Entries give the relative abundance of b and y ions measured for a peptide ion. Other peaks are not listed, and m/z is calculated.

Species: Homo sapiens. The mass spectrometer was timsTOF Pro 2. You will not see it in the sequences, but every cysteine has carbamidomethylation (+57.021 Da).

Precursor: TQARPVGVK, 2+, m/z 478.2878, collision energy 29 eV
710.394 [100] b7
457.252 [84] b4
303.203 [75] y3
809.463 [48] b8
854.521 [43] y8
726.462 [38] y7
499.324 [30] y5

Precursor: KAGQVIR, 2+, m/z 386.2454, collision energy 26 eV
288.203 [100] y2
572.352 [96] y5
643.389 [50] y6
484.288 [49] b5
515.330 [26] y4

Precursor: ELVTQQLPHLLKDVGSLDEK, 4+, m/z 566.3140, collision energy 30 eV
591.298 [100] y5
504.266 [96] y4
910.499 [84] y16 2+
648.320 [78] y6
1103.594 [75] y10
990.510 [65] y9
747.388 [56] y7
391.182 [40] y3
725.899 [38] y13 2+
1216.678 [35] y11
1450.790 [19] y13
862.415 [18] y8

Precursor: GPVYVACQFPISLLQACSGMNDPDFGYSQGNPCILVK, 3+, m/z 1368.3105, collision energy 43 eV
1336.101 [100] y24 2+
905.427 [78] y16 2+
587.319 [72] b6
1614.762 [57] y29 2+
847.914 [55] y15 2+
1099.996 [53] y20 2+
1279.559 [50] y23 2+
1215.530 [48] y22 2+
729.433 [43] y6
875.408 [43] b8
1180.011 [43] y21 2+
1056.480 [21] y19 2+
1436.159 [21] y26 2+
1673.872 [21] b15
254.150 [19] b3
1022.476 [17] b9
1232.613 [17] b11
1335.673 [17] y12

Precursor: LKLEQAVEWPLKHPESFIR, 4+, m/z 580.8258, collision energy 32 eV
374.703 [100] y6 2+
885.458 [92] y7
522.303 [64] y4
748.399 [58] y6
612.348 [35] y10 2+
443.233 [34] y7 2+
1126.637 [22] y9
683.409 [19] b6
651.346 [9] y5
1097.599 [9] b9
456.263 [8] b8 2+

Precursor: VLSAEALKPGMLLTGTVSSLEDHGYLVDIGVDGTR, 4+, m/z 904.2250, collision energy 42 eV
604.305 [100] y6
333.188 [93] y3
1259.145 [83] y24 2+
966.969 [75] y18 2+
500.271 [71] b5
931.484 [70] y9
662.389 [68] b13 2+
1465.750 [61] y28 2+
1401.712 [54] y13
712.913 [41] b14 2+
1391.738 [34] b27 2+
571.309 [33] b6
1044.568 [32] y10
1095.537 [30] y21 2+
604.320 [29] y11 2+
741.423 [29] b15 2+
1210.686 [29] b12
717.389 [18] y7
1146.061 [17] y22 2+
1401.703 [16] y27 2+
832.416 [14] y8
1067.027 [13] y20 2+

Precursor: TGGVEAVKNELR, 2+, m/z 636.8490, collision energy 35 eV
515.246 [100] b6
758.452 [84] y6
531.289 [76] y4
288.203 [29] y2
1114.621 [29] y10

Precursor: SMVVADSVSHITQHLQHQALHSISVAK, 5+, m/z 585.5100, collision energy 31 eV
318.148 [100] b3
854.509 [78] y8
784.936 [71] y14 2+
925.547 [55] y9
417.217 [54] b4
517.334 [50] y5
678.335 [43] b13 2+
604.366 [33] y6
1117.611 [29] y20 2+
1190.664 [29] y11
404.250 [26] y4
1053.605 [21] y10
741.425 [13] y7

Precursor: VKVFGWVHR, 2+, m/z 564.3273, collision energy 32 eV
900.484 [100] y7
654.347 [81] y5
801.415 [70] y6
597.326 [35] y4
312.178 [22] y2
327.239 [18] b3
411.246 [17] y3

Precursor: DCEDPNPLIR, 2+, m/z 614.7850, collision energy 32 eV
709.436 [100] y6
498.340 [65] y4
288.203 [49] y2
617.187 [47] b5
612.383 [35] y5
520.134 [28] b4
405.107 [24] b3
953.505 [21] y8
824.462 [12] y7
276.065 [11] b2

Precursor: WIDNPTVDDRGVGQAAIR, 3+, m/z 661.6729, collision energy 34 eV
842.424 [100] y16 2+
628.839 [78] y12 2+
521.791 [77] y10 2+
784.911 [76] y15 2+
727.889 [61] y14 2+
464.278 [59] y9 2+
898.966 [49] y17 2+
430.277 [44] y4
579.305 [41] y11 2+
558.336 [29] y5
529.241 [28] b4
300.171 [27] b2
288.203 [26] y2
679.363 [20] y13 2+
771.447 [20] y8
615.357 [12] y6
415.198 [9] b3

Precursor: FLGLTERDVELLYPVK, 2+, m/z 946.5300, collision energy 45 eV
246.181 [100] y2
343.234 [65] y3
506.297 [49] y4
1549.826 [37] b13
619.381 [32] y5
1273.679 [31] b11
318.181 [24] b3
1386.763 [20] b12
1160.595 [10] b10
960.576 [10] y8